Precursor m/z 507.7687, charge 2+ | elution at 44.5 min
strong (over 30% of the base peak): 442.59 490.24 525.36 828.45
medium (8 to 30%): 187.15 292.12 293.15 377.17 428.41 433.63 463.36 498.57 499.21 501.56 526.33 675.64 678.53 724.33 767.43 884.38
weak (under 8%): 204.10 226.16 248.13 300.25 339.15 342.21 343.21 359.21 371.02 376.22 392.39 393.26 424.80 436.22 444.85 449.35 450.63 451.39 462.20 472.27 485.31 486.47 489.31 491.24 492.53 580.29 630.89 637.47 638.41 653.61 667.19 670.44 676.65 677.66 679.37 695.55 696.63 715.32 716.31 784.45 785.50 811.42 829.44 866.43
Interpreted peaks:
m/z 187.15: y2 +PA
m/z 300.25: y3 +L
m/z 428.41: y4 +K
m/z 525.36: y5 +P
m/z 638.41: y6 +I
m/z 767.43: y7 +E
m/z 248.13: b2 +C(+57.02)S
m/z 377.17: b3 +E
m/z 490.24: b4 +I
m/z 715.32: b6 +PK
m/z 828.45: b7 +L
m/z 463.36: b8^2 +P
m/z 359.21: b3-H2O
m/z 472.27: b4-H2O
m/z 811.42: b7-NH3
m/z 462.20: a4
m/z 498.57: precursor-H2O^2
m/z 491.24: b4 M+1
m/z 526.33: y5 M+1
m/z 829.44: b7 M+1
Leading candidate: C(+57.02)SEIPKLPA - 0.99
Molecular formula: C44H75N11O14S
Theoretical neutral mass: 1013.5216 Da
Mass error: +1.3 ppm
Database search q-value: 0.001
Organism: Homo sapiens
Precursor neutral mass: 1013.523 Da
Termini: one end was not made by the enzyme
Order taken from the database: C1-S2

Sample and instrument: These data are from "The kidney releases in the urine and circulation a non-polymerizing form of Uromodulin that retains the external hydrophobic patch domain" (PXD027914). organism=Homo sapiens. Sample details: method: Orbitrap Fusion Lumos, chymotrypsin digest, CID. The enzyme used for digestion was chymotrypsin. Tandem mass spectra were obtained by CID. MS2 resolution: low (0.5 m/z tolerance).